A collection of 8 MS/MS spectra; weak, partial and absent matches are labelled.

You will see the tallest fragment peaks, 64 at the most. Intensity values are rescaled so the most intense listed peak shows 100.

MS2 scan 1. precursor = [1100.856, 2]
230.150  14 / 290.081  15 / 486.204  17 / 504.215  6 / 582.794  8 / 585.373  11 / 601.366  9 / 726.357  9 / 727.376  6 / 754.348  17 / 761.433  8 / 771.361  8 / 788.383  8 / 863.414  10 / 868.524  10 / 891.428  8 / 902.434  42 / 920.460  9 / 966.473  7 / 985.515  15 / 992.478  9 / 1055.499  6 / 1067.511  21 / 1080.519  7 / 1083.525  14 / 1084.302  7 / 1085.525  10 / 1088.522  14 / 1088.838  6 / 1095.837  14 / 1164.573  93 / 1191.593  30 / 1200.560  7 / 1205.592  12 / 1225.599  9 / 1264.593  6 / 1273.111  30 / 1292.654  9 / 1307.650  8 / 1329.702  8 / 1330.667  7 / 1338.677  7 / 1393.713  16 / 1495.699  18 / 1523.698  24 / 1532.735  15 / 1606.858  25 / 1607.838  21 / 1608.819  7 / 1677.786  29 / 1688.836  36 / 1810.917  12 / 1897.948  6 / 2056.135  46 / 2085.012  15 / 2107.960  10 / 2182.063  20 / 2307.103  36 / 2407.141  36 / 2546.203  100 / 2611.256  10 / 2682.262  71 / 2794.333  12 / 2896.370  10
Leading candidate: unknown
Precursor neutral mass: 2199.697 Da

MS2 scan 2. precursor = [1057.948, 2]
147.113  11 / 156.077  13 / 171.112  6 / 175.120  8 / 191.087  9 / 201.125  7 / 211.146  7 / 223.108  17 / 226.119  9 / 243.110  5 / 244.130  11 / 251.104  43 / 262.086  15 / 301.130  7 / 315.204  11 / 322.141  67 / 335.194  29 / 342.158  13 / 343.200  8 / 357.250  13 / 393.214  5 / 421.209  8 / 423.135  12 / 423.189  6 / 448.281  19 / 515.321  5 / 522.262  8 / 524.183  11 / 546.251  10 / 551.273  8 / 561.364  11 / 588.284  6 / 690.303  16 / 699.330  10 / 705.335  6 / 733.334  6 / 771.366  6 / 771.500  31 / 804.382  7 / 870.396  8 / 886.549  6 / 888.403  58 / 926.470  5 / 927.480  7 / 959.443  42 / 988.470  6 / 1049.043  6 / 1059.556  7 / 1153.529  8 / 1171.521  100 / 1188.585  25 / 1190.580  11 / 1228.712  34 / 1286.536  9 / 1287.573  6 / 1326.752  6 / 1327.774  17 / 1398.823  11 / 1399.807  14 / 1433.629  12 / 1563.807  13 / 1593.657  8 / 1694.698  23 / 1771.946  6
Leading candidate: unidentified
Precursor neutral mass: 2113.881 Da

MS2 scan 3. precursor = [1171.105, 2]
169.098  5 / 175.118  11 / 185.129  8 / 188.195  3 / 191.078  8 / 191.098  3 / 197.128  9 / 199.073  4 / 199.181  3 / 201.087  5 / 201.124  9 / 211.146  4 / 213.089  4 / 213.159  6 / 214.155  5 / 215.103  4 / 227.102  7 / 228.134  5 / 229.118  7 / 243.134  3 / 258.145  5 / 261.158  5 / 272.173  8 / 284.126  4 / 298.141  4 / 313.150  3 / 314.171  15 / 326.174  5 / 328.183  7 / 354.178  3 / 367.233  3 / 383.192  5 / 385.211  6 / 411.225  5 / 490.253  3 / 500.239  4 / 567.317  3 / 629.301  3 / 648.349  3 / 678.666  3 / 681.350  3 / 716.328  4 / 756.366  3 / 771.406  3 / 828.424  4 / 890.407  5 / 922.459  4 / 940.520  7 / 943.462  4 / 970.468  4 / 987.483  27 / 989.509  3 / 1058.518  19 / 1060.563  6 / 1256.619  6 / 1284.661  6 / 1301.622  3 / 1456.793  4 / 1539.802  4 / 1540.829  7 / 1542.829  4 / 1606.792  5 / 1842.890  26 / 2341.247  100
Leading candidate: not identified
Precursor neutral mass: 2340.195 Da

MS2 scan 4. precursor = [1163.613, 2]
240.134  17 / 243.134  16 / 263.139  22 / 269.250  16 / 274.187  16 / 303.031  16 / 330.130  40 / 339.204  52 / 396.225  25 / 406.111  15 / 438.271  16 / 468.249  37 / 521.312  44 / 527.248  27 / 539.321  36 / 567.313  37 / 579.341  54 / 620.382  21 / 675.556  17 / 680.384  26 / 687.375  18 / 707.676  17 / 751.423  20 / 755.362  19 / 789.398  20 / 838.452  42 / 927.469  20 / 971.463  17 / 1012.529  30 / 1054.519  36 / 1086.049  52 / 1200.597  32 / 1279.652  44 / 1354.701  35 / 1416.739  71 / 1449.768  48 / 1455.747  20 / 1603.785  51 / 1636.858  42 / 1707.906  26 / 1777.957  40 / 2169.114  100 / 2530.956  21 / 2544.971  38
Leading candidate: not identified
Precursor neutral mass: 2325.211 Da

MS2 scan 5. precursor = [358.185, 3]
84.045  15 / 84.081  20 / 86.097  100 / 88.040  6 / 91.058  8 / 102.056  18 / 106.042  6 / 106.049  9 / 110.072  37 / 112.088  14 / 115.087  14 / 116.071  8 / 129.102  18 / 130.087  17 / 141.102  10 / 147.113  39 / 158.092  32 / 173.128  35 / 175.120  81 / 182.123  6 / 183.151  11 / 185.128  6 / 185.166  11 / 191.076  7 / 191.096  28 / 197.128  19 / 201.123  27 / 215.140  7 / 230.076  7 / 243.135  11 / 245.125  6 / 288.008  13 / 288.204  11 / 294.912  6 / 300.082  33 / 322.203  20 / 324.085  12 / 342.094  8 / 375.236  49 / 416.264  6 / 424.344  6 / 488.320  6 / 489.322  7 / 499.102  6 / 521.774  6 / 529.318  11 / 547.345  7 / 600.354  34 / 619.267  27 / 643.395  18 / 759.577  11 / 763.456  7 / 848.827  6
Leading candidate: unassigned
Precursor neutral mass: 1071.533 Da

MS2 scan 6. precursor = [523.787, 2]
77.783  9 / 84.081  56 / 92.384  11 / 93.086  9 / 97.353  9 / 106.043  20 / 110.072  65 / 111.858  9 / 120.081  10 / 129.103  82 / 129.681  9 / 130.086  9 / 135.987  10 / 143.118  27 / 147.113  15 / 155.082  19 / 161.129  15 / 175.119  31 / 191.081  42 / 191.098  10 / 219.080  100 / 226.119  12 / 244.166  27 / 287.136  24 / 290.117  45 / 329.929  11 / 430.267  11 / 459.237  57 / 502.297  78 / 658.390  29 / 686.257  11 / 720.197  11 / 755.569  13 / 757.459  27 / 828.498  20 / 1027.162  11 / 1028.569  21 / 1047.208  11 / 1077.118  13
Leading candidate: no confident match
Precursor neutral mass: 1045.559 Da

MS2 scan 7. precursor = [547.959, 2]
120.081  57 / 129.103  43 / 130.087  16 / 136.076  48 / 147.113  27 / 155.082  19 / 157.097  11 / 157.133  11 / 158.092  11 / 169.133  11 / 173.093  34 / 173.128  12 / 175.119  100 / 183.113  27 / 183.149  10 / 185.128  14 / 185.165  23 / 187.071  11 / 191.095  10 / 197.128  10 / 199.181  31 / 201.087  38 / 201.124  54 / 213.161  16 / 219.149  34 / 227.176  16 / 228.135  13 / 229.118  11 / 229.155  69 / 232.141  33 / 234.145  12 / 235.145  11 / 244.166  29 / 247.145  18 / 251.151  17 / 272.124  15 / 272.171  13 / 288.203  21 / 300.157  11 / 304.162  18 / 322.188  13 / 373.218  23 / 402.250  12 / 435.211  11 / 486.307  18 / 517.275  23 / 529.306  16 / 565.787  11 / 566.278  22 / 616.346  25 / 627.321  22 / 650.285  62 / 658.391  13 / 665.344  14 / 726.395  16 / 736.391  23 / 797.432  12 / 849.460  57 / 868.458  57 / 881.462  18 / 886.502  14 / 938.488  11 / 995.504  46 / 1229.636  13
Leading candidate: unknown
Precursor neutral mass: 1093.903 Da

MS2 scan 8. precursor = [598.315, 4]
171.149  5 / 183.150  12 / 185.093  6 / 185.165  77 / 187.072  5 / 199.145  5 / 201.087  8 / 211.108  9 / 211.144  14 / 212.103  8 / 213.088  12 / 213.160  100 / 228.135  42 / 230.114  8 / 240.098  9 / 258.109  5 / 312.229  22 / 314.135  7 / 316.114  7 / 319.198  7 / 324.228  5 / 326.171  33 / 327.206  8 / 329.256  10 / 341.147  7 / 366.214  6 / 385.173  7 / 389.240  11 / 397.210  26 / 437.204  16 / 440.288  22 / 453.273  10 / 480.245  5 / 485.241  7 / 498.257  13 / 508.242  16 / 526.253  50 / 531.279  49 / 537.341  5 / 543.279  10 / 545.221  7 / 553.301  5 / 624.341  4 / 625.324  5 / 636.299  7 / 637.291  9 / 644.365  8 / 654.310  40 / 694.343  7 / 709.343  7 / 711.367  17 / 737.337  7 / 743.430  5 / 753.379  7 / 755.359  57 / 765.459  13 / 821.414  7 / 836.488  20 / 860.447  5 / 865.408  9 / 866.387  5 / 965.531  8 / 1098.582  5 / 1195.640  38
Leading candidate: unidentified
Precursor neutral mass: 2389.231 Da

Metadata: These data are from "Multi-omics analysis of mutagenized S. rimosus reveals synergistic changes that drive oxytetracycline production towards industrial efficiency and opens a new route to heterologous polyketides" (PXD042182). The sample was obtained from Streptomyces rimosus subsp. rimosus. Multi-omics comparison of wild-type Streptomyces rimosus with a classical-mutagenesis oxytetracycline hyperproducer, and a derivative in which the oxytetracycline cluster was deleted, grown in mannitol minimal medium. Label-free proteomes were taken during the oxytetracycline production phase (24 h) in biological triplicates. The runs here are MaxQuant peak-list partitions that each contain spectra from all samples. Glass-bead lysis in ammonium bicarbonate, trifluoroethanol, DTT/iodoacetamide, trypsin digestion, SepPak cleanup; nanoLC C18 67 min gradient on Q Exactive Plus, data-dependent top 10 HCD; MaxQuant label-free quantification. Protease for the digest: trypsin. Fragments with a clear isotope pattern were recalculated as singly charged ions.